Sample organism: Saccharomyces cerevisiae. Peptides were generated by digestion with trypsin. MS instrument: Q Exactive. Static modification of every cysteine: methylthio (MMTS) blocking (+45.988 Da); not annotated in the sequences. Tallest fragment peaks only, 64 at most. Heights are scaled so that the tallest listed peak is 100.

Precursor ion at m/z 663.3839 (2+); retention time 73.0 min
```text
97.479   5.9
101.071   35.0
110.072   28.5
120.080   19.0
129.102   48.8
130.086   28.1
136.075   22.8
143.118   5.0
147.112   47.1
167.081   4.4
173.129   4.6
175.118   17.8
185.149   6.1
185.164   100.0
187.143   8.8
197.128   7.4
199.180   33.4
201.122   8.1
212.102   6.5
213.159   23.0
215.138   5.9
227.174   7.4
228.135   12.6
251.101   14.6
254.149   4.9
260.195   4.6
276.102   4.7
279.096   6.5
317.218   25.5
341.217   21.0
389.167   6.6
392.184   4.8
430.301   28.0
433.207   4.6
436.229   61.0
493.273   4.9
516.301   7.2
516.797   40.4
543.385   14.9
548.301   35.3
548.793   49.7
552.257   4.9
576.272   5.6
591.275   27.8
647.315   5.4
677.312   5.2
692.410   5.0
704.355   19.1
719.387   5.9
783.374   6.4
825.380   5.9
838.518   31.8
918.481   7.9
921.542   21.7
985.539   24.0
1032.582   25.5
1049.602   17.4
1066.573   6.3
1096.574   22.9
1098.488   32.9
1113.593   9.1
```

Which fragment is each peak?
immonium Q: 101.071
immonium H: 110.072
y1-H2O: 129.102
y1-NH3: 130.086
y1: 147.112
a2: 185.164
IL-CO internal: 199.180
b2: 213.159
IL internal: 227.174
VQ internal: 228.135
y2: 260.195
QM[Oxidation] internal: 276.102
y3: 317.218
b3: 341.217
y4: 430.301
y9++: 493.273
y5: 543.385
y10-H2O++: 548.301
y10-NH3++: 548.793
b7: 783.374
y8: 838.518
y9-CH4SO: 921.542
y9: 985.539
y10-CH4SO: 1049.602
b10: 1066.573
y10-NH3: 1096.574
y10: 1113.593

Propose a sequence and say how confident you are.
IVQM[Oxidation]GTHILGIK
Est. probability: 99%

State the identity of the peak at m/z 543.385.
Ion y5 is the peak at m/z 543.385: the last 5 residues (ILGIK), charge 1+.

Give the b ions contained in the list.
b2, b3, b7 and b10.

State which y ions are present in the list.
y1, y2, y3, y4, y5, y8, y9 and y10.

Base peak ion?
The ion a2 accounts for m/z 185.164: the first 2 residues (IV), charge 1+, minus CO.